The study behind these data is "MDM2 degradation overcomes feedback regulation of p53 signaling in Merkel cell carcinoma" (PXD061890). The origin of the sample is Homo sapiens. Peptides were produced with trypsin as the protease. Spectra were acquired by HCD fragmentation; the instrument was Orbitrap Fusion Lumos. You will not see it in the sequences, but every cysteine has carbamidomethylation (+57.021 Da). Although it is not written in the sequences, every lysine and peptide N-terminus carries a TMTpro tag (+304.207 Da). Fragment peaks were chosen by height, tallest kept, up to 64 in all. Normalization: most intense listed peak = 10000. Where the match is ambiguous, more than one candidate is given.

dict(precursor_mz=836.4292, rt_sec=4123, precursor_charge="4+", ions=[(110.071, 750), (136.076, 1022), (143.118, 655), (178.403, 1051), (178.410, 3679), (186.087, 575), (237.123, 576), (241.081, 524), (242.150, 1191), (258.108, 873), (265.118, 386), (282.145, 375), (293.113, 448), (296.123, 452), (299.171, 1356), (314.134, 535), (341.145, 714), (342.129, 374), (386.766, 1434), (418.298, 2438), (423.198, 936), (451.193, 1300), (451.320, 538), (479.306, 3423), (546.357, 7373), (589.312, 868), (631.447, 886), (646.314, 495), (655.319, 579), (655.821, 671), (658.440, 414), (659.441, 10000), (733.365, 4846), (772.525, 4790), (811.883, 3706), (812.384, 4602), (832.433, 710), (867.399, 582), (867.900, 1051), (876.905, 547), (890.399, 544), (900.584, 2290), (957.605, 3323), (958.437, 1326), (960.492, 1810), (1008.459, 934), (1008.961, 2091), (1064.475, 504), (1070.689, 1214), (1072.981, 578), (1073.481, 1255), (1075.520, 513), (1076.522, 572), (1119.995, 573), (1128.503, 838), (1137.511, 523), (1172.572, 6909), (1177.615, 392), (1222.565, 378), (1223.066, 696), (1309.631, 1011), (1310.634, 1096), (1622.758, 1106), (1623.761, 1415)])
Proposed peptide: IQILQGLQETYEPSEHPDQVPCSLTR (prob. 99%)
Mods: only the fixed ones | Formula: C139[13C]7H233N37[15N]2O48S | Precursor error: -0.3 ppm | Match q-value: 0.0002 | Species: Homo sapiens | Measured neutral mass: 3341.688 Da | Order taken from the database: T10-E12, P13-E15, P21-R26
Annotation:
110.071 → H immonium
136.076 → Y immonium
186.087 → internal QG
237.123 → internal TY-CO
242.150 → internal QI
258.108 → internal QE
265.118 → internal TY
293.113 → internal YE
296.123 → internal EPS-H2O
299.171 → internal LQG
314.134 → internal EPS
341.145 → internal PDQ
418.298 → b1
451.193 → internal PSEH
546.357 → b2
631.447 → a3
646.314 → y11-H2O^2+
655.319 → y11^2+
655.821 → y11^2+ 13C
659.441 → b3
733.365 → y6
772.525 → b4
811.883 → y14^2+
812.384 → y14^2+ 13C
832.433 → y7
867.399 → y15-H2O^2+
867.900 → y15-H2O^2+ 13C
900.584 → b5
957.605 → b6
960.492 → y8
1008.459 → y17^2+
1008.961 → y17^2+ 13C
1064.475 → y18-NH3^2+
1070.689 → b7
1072.981 → y18^2+
1073.481 → y18^2+ 13C
1075.520 → y9
1076.522 → y9 13C
1128.503 → y19-NH3^2+
1172.572 → y10
1309.631 → y11
1310.634 → y11 13C
1622.758 → y14
1623.761 → y14 13C